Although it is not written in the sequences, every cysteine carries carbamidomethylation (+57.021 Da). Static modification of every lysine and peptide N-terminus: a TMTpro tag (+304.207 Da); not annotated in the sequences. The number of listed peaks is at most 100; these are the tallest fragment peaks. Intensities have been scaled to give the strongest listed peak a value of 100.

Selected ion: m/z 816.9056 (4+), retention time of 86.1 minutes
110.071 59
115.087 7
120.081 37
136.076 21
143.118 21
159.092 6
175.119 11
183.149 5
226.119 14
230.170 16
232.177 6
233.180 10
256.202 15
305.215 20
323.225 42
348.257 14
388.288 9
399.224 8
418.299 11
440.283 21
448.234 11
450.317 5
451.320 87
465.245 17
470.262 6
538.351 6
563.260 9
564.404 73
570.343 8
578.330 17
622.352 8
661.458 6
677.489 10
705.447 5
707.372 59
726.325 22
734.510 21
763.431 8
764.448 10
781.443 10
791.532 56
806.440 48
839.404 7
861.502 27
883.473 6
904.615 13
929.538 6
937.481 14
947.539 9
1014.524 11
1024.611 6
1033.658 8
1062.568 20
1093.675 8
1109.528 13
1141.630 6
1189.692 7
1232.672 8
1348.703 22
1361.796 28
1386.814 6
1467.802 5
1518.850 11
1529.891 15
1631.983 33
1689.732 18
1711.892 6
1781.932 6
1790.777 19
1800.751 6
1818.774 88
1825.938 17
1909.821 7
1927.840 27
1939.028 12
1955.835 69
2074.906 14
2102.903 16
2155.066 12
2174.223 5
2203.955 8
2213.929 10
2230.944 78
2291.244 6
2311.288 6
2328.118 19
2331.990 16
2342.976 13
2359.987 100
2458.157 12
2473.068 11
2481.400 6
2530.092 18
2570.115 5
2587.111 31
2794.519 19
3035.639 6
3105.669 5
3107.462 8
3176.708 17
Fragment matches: [(451.320, "y1"), (564.404, "y2"), (677.489, "y3"), (734.510, "y4"), (791.532, "y5"), (904.615, "y6"), (1033.658, "y7"), (1711.892, "y12"), (1825.938, "y13"), (1939.028, "y14"), (2328.118, "y18"), (465.245, "b1"), (578.330, "b2"), (707.372, "b3"), (806.440, "b4"), (937.481, "b5"), (1109.528, "b7"), (1818.774, "b13"), (1955.835, "b14"), (2102.903, "b15"), (1800.751, "b13-H2O"), (2213.929, "b16-H2O"), (2342.976, "b17-H2O"), (2570.115, "b20-H2O"), (1790.777, "a13"), (1927.840, "a14"), (2074.906, "a15"), (110.071, "Imm-H"), (120.081, "Imm-F"), (305.215, "whole tag")]
First choice: CIEVMGDGCLNNEHFEELGGILK with a sodium ion in place of a proton (+21.982 Da) (unlocalised)
Estimated confidence: high, 90%
Protein match: Importin 5 (Ipo5, A0ABK0LAL4)
Residues: 921-943

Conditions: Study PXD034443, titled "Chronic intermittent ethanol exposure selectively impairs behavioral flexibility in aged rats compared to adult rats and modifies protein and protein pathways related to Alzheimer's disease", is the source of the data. This sample is of Rattus norvegicus origin. Experimental condition: material: hippocampus; time: aged (70 weeks old at start); tmt mix: ethanol gavage and water gavage rats; fraction: 22. Proteins were cut into peptides with trypsin. Which instrument? Q Exactive HF.